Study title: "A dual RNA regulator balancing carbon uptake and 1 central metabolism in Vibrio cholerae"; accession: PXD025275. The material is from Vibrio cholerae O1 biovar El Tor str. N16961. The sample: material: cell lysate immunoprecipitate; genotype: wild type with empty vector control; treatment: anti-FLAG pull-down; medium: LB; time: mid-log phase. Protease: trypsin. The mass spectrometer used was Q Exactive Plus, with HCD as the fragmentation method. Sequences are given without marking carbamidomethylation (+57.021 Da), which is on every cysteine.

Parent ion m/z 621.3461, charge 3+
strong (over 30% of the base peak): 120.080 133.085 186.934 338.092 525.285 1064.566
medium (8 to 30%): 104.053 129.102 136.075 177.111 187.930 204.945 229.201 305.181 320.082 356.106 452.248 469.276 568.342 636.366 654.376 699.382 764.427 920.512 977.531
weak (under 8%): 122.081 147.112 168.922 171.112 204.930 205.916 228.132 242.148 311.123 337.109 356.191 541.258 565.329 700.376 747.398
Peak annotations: 120.080 F immonium, 1064.566 y11+, 129.102 y1-H2O+, 636.366 y6+, 568.342 b7+, 977.531 y10+, 452.248 y4+, 764.427 y7+, 699.382 b8+, 104.053 M immonium, 920.512 y9+, 469.276 b6+, 305.181 y3+, 171.112 b2+, 228.132 internal-AGV, 747.398 y7-NH3+, 356.191 internal-GVQA, 147.112 y1+, 242.148 b3+, 565.329 y5+
Sequence: LGAAGVVMVSGGVQAIFGTK, probability 99%
Modified residues: none | Mass error: +1.8 ppm | Backbone bonds with an ion: 14 of 19 | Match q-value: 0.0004 | Protein: PTS system glucose-specific EIICB component (VC_2013, Q9KQI5) | Taxon: Vibrio cholerae | Observed mass: 1861.016 Da | Order not fixed by the main ion series: L1-G2, A4-V6, G12-V13, G18-T19